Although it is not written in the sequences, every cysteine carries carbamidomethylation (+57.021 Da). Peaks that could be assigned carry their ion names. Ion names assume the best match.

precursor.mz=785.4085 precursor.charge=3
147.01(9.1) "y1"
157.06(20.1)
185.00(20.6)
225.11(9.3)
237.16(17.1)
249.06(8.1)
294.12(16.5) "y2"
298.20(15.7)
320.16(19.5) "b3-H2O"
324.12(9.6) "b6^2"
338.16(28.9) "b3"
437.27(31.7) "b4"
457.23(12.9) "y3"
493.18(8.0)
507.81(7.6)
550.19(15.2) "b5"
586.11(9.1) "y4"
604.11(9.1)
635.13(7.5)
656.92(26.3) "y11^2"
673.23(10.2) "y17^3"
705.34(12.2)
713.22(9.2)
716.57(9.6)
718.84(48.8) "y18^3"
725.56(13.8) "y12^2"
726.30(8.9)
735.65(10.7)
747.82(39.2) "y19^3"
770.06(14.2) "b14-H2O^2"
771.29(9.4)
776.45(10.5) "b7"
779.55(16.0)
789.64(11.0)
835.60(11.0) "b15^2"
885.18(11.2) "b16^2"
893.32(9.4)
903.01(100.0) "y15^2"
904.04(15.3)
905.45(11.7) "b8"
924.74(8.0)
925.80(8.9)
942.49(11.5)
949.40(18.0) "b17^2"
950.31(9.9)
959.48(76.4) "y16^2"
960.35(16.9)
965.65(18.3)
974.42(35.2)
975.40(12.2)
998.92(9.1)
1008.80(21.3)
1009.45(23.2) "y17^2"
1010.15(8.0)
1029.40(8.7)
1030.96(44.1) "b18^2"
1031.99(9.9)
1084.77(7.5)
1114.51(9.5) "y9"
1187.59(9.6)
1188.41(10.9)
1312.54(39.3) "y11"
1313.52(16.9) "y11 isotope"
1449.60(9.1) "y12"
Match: ISHVLPEEHPTNTTLVEYFK
Probability correct: 0.99
Chemical formula: C108H164N26O33; Calculated monoisotopic mass: 2353.1954 Da; Share of listed intensity explained: 61%; Bond coverage: 15 of 19; Residues the ladder does not order: P10-T11, N12-L15

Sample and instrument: Organism of origin: Filifactor alocis. Conditions of this sample: material: cells; medium: fastidious anaerobe agar; time: 3 days; extract: tryptic digest (PreOmics iST). Proteins were cut into peptides with trypsin. Fragmentation by HCD; spectra measured on Orbitrap Fusion. Expect fragment mass errors of up to 0.5 m/z.